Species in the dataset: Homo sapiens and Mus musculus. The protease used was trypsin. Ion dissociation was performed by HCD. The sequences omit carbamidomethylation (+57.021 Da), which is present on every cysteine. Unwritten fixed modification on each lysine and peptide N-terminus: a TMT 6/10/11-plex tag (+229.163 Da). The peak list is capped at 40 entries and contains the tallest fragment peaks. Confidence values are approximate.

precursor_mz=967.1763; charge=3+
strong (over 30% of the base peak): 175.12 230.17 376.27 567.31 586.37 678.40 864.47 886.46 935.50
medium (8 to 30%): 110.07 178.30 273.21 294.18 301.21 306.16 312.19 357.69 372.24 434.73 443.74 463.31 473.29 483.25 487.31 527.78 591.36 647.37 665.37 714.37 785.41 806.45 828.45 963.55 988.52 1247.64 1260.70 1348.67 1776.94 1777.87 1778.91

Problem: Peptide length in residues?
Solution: Residues: 23.

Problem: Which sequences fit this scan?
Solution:
1) AEHFATPAVGDSVQPSLVWSSQK (prob. 0.90)

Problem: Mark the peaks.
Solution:
- y_1+, 376.27
- y_3+, 591.36
- y_4+, 678.40
- y_5+, 864.47
- y_6+, 963.55
- y_9+, 1260.70
- b_1+, 301.21
- b_3+, 567.31
- b_4+, 714.37
- b_4++, 357.69
- b_5+, 785.41
- b_6+, 886.46
- b_6++, 443.74
- b_8++, 527.78
- y_2-NH3+, 487.31
- b_6-H2O++, 434.73
- b_7-H2O++, 483.25
- a_1+, 273.21
- imm. H, 110.07
- intact tag, 230.17

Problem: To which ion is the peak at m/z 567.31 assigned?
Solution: The peak at m/z 567.31 is assigned to b_3+, which represents the first 3 residues (AEH), charge 1+.